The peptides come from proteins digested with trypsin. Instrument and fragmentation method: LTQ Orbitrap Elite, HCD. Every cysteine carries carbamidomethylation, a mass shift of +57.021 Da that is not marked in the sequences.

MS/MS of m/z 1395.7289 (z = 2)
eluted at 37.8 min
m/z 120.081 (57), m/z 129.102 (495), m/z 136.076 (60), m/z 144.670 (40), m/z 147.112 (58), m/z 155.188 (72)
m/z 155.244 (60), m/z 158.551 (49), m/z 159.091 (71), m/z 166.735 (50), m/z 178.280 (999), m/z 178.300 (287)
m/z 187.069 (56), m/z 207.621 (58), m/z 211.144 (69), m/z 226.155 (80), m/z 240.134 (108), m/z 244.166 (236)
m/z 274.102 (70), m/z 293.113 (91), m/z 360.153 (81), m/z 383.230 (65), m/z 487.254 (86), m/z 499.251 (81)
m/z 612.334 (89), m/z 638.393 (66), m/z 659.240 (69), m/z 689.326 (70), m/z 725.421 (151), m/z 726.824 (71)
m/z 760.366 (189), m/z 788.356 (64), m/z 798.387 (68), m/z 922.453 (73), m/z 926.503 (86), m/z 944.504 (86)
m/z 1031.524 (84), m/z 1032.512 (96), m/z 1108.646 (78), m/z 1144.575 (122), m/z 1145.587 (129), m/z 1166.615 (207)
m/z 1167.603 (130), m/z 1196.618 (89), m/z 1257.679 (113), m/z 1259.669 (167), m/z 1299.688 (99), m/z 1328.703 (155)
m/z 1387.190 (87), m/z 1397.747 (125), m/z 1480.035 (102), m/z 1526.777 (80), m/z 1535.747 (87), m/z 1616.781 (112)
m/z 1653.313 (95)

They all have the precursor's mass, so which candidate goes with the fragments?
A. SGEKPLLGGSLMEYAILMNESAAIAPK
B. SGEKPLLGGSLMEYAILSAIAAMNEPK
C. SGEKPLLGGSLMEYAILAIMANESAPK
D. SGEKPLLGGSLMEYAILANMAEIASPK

Candidate B, SGEKPLLGGSLMEYAILSAIAAMNEPK.

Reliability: almost certain, 99%
Annotation:
129.102 → y1-H2O
136.076 → imm(Y)
147.112 → y1
226.155 → y2-H2O
244.166 → y2
274.102 → b3
487.254 → y4
499.251 → b5
612.334 → b6
689.326 → y6
725.421 → b7
760.366 → y7
926.503 → b10
944.504 → y9
1031.524 → y10
1257.679 → y12
1328.703 → y13
1387.190 → p-NH3++